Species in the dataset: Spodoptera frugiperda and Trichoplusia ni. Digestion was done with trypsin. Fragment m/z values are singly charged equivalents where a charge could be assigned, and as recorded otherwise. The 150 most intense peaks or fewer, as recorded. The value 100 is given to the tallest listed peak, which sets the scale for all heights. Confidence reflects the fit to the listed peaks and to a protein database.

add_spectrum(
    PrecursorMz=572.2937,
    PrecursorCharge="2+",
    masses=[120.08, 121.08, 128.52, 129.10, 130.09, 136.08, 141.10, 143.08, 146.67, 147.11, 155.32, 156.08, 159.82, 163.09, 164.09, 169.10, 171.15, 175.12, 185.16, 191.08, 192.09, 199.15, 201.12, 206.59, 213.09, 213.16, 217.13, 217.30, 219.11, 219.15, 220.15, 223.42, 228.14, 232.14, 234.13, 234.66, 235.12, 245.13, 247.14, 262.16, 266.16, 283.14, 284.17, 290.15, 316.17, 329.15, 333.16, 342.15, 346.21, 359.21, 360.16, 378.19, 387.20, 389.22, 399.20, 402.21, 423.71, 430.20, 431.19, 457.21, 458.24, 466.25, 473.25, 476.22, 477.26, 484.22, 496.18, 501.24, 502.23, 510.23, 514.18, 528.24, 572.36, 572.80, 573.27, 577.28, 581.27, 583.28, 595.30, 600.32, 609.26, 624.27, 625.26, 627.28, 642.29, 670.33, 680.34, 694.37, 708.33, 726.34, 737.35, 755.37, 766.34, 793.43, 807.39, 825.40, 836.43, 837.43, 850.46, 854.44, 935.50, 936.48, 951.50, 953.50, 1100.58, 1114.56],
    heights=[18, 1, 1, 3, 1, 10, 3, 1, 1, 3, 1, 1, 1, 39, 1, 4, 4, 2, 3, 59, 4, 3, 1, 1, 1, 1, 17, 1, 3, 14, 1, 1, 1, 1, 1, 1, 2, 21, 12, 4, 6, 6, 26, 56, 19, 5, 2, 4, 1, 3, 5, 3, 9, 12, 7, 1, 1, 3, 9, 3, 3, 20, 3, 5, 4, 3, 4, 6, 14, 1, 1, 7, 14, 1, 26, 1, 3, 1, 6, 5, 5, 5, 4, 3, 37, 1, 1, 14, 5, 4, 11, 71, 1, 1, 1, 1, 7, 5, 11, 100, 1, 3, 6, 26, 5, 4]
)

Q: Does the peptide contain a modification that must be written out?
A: Yes, it has carbamylation on the N-terminus.

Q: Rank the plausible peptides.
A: (carb)-FVVLNEDHK, probability 90%

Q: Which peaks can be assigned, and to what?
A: 147.11: y1, 284.17: y2, 399.20: y3, 528.24: y4, 642.29: y5, 755.37: y6, 378.19: y6 2+, 854.44: y7, 953.50: y8, 477.26: y8 2+, 191.08: b1, 290.15: b2, 389.22: b3, 129.10: y1-H2O, 130.09: y1-NH3, 266.16: y2-H2O, 510.23: y4-H2O, 624.27: y5-H2O, 625.26: y5-NH3, 836.43: y7-H2O, 935.50: y8-H2O, 936.48: y8-NH3, 163.09: a1, 262.16: a2, 171.15: VV-CO internal, 185.16: VL-CO internal, 199.15: VV internal, 213.16: VL internal, 228.14: LN internal, 496.18: NEDH internal, 120.08: imm F, 121.08: imm F M+1, 164.09: a1 M+1, 192.09: b1 M+1

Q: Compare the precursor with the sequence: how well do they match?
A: From the calculated m/z, 572.2933, an error of +0.7 ppm follows.

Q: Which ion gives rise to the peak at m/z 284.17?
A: m/z: 284.17 | Ion: y2 | Description: the last 2 residues (HK), charge 1+

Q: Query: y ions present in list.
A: y1, y2, y3, y4, y5, y6, y7 and y8.

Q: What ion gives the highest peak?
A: The identity of the m/z 854.44 peak is y7: the last 7 residues (VLNEDHK), charge 1+.